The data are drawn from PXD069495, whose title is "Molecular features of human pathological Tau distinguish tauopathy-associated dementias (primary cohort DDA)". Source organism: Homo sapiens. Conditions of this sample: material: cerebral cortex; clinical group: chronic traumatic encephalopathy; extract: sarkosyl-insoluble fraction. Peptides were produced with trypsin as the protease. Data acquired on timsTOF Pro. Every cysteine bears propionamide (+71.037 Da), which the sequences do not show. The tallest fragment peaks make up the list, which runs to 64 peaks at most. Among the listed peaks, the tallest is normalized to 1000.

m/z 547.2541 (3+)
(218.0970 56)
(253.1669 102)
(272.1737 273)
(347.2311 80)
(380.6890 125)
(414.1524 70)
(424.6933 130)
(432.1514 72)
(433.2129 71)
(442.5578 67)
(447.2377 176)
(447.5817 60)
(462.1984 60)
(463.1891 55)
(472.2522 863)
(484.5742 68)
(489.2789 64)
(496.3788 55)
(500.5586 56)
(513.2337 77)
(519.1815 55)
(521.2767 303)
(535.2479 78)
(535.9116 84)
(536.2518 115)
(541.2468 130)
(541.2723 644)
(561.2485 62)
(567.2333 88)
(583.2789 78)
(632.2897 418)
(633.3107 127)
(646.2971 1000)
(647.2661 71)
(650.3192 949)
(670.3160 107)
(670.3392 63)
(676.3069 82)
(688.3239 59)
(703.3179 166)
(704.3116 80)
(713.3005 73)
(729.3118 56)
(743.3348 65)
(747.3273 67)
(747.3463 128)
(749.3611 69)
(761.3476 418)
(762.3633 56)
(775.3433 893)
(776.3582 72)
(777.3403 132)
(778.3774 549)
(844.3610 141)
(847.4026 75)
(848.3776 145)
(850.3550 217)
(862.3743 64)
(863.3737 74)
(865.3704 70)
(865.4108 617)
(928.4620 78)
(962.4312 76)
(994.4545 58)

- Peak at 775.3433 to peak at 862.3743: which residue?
  The difference is 87.0310, which corresponds to serine (S), residue mass 87.0320.

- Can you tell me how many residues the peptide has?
  It contains 13 residues.

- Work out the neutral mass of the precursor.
  The calculation (m/z − 1.00728) × 3 returns 1638.740 Da.

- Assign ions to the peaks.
  253.17 (b2-NH3), 347.23 (y3), 380.69 (y6-H2O++), 424.69 (y7-NH3++), 433.21 (y7++), 472.25 (b4), 521.28 (y4), 541.25 (precursor-H2O+++), 646.30 (b5), 647.27 (b10++), 650.32 (y5), 747.33 (b12++), 747.35 (a6), 761.35 (y6-NH3), 775.34 (b6), 778.38 (y6), 844.36 (b7-H2O), 847.40 (y7-H2O), 848.38 (y7-NH3), 862.37 (b7), 865.41 (y7), 994.45 (y8)

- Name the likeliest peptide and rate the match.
  LRSDCESQECVTK (0.99)

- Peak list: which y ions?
  y3, y4, y5, y6, y7 and y8.